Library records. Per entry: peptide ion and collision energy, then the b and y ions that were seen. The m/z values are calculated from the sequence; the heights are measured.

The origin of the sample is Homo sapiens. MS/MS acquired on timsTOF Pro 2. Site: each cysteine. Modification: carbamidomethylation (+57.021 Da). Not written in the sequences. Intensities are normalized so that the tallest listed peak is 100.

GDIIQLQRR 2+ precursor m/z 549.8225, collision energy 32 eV
286.140 <75>[b3] 399.224 <100>[b4] 459.279 <70>[y3] 527.282 <24>[b5] 572.363 <44>[y4]
640.366 <25>[b6] 700.421 <55>[y5] 768.425 <51>[b7] 813.505 <41>[y6] 924.526 <34>[b8]

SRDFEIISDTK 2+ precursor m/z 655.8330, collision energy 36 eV
248.160 <100>[y2] 363.187 <24>[y3] 450.219 <37>[y4] 563.304 <38>[y5] 635.278 <34>[b5]
748.362 <5>[b6] 861.446 <84>[b7] 948.479 <22>[b8] 1063.505 <34>[b9] 1164.553 <27>[b10]

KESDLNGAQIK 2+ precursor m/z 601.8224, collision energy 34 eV
260.197 <61>[y2] 460.204 <32>[b4] 516.314 <52>[y5] 573.288 <56>[b5] 630.357 <46>[y6]
687.331 <43>[b6] 744.352 <25>[b7] 815.389 <71>[b8] 858.468 <33>[y8] 943.448 <43>[b9]
945.500 <100>[y9] 1056.532 <47>[b10] 1074.543 <28>[y10]

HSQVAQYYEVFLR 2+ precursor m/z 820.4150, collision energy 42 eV
353.157 <100>[b3] 435.271 <76>[y3] 452.225 <70>[b4] 523.262 <10>[b5] 651.321 <56>[b6]
663.382 <62>[y5] 826.446 <97>[y6] 989.509 <46>[y7] 1117.568 <88>[y8] 1188.605 <25>[y9]
1205.559 <9>[b10] 1287.673 <59>[y10] 1415.732 <43>[y11] 1502.764 <39>[y12]

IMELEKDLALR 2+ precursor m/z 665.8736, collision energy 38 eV
245.132 <35>[b2] 359.240 <29>[y3] 374.174 <39>[b3] 472.324 <63>[y4] 487.258 <41>[b4]
587.351 <43>[y5] 715.446 <59>[y6] 844.489 <100>[y7] 859.423 <38>[b7] 957.573 <30>[y8]
1086.615 <56>[y9] 1156.628 <34>[b10] 1217.656 <21>[y10]

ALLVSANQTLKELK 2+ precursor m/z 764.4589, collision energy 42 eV
630.419 <58>[y5] 973.568 <85>[y8] 1044.605 <79>[y9] 1131.637 <85>[y10] 1230.705 <53>[y11]
1268.721 <16>[b12] 1343.789 <15>[y12] 1381.805 <100>[b13]

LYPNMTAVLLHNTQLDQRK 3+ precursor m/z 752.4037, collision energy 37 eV
277.155 <58>[b2] 431.272 <35>[y3] 488.250 <26>[b4] 501.770 <49>[y8++] 546.299 <36>[y4]
619.291 <30>[b5] 659.383 <23>[y5] 683.383 <54>[y11++] 732.918 <87>[y12++] 768.436 <48>[y13++]
787.442 <22>[y6] 818.960 <100>[y14++] 884.480 <54>[y15++] 888.490 <11>[y7] 941.502 <54>[y16++]
990.028 <62>[y17++] 1002.533 <43>[y8] 1003.528 <30>[b9] 1139.592 <25>[y9] 1252.676 <20>[y10]
1365.760 <37>[y11]

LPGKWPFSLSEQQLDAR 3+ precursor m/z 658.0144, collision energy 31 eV
246.156 <78>[y2] 361.183 <69>[y3] 396.261 <47>[b4] 413.734 <71>[b7++] 457.250 <54>[b8++]
474.267 <42>[y4] 513.792 <41>[b9++] 530.275 <68>[y9++] 582.340 <53>[b5] 602.326 <60>[y5]
621.830 <26>[b11++] 685.859 <82>[b12++] 695.852 <100>[y12++] 730.384 <66>[y6] 788.891 <93>[y13++]
826.461 <25>[b7] 859.427 <79>[y7] 881.450 <71>[y15++] 913.493 <45>[b8] 929.976 <26>[y16++]
946.459 <50>[y8] 1026.577 <47>[b9] 1059.543 <8>[y9] 1113.609 <59>[b10] 1146.575 <16>[y10]
1242.652 <52>[b11] 1390.696 <46>[y12]

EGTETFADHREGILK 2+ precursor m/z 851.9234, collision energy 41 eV
559.345 <57>[y5] 715.446 <43>[y6] 736.315 <57>[b7] 851.342 <86>[b8] 852.505 <45>[y7]
967.532 <69>[y8] 1038.569 <100>[y9]

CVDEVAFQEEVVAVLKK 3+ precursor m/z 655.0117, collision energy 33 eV
388.292 <22>[y3] 443.292 <43>[y8++] 487.360 <25>[y4] 504.176 <100>[b4] 558.397 <24>[y5]
603.244 <40>[b5] 645.377 <62>[y11++] 657.466 <68>[y6] 674.281 <26>[b6] 680.895 <70>[y12++]
730.430 <35>[y13++] 756.534 <24>[y7] 794.951 <51>[y14++] 852.464 <57>[y15++] 885.577 <31>[y8]
949.408 <38>[b8] 1014.619 <39>[y9] 1078.451 <17>[b9] 1142.678 <19>[y10] 1289.746 <38>[y11]
1360.783 <5>[y12]

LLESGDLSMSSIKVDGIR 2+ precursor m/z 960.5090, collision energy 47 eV
345.224 <11>[y3] 356.218 <82>[b3] 460.251 <52>[y4] 559.320 <97>[y5] 615.298 <100>[b6]
687.415 <86>[y6] 800.499 <49>[y7] 815.415 <11>[b8] 887.531 <57>[y8] 946.455 <54>[b9]
974.563 <59>[y9] 1105.603 <21>[y10] 1192.635 <71>[y11] 1233.603 <77>[b12] 1305.719 <63>[y12]
1361.698 <35>[b13] 1460.766 <40>[b14] 1477.768 <22>[y14] 1564.800 <43>[y15]